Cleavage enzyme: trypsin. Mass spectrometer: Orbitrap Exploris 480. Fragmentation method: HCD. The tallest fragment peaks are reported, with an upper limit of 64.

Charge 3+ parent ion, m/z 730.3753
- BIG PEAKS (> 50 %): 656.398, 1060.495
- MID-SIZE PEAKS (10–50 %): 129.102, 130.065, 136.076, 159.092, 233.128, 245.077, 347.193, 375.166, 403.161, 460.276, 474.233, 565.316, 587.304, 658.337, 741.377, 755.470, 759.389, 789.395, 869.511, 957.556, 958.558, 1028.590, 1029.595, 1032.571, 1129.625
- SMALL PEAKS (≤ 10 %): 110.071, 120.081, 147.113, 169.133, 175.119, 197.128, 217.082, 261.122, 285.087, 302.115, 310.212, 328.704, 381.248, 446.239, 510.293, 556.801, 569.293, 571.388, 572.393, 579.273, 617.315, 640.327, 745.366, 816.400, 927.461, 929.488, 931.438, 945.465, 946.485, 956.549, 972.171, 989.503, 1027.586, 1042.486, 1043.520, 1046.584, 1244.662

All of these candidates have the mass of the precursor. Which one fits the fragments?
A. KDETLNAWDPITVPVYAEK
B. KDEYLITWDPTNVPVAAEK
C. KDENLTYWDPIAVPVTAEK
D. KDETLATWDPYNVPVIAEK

D
b and y ions matched in the spectrum: 4 for A, 2 for B, 2 for C and 17 for D.

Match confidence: secure
Peak assignments: 129.102: y1-H2O, 136.076: Imm-Y, 147.113: y1, 159.092: Imm-W, 169.133: VP-CO internal, 197.128: VP internal, 217.082: DE-CO internal, 233.128: PY-CO internal, 245.077: DE internal, 261.122: PY internal, 302.115: WD internal, 310.212: PVI internal, 328.704: y6 2+, 347.193: y3, 375.166: PYN internal, 381.248: PVIA internal, 403.161: TWD internal, 460.276: y4, 474.233: PYNV internal, 510.293: PVIAE internal, 556.801: y10-NH3 2+, 565.316: y10 2+, 569.293: b5-H2O, 579.273: b10 2+, 587.304: b5, 640.327: b6-H2O, 656.398: y6, 658.337: b6, 741.377: b7-H2O, 755.470: y7, 759.389: b7, 869.511: y8, 927.461: b8-H2O, 945.465: b8, 1032.571: y9, 1042.486: b9-H2O, 1060.495: b9, 1129.625: y10, 1244.662: y11